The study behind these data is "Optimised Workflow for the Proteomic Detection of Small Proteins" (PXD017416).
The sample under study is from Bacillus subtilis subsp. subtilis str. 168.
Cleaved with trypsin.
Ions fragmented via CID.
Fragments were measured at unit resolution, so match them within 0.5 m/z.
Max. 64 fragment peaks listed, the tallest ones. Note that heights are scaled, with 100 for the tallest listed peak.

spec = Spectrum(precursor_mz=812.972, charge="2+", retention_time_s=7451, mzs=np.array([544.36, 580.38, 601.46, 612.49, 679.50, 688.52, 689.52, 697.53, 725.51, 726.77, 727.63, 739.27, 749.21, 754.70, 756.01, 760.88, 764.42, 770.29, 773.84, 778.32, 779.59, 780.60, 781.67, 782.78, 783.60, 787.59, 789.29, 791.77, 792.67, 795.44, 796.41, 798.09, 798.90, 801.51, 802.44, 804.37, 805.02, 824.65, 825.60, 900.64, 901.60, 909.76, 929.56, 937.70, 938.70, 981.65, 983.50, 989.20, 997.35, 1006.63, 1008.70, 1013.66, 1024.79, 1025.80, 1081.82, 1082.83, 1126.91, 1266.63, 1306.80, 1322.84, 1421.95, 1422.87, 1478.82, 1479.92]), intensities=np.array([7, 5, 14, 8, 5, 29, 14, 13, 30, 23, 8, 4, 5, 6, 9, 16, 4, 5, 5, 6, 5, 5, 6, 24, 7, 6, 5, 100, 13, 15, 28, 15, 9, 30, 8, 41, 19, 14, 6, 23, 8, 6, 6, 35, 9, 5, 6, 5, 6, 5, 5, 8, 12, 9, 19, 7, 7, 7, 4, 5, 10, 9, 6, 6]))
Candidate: (carb)-ERGLLIVLSGPSGVGK (prob. 80%); other (prob. 20%)
Observed mass: 1623.929 Da
Peak labels:
| m/z | ion |
|---|---|
| 804.37 | prec-H2O²⁺ |
| 937.70 | b8 |
| 801.51 | y9 |
| 725.51 | b6 |
| 688.52 | y8 |
| 900.64 | y10 |
| 1081.82 | b10 |
| 601.46 | y7 |
| 689.52 | y8 iso1 |
| 824.65 | b7 |
| 697.53 | a6 |
| 1024.79 | b9 |
| 1421.95 | b14 |
| 1025.80 | b9 iso1 |
| 938.70 | b8 iso1 |
| 1422.87 | b14 iso1 |
| 612.49 | b5 |
| 901.60 | y10 iso1 |
| 802.44 | y9 iso1 |
| 1013.66 | y11 |
| 544.36 | y6 |
| 1082.83 | b10 iso1 |
| 1126.91 | y12 |
| 1479.92 | b15 iso1 |
| 909.76 | a8 |
| 825.60 | b7 iso1 |
| 1478.82 | b15 |
| 1322.84 | b13 |
| 1006.63 | b9-H2O |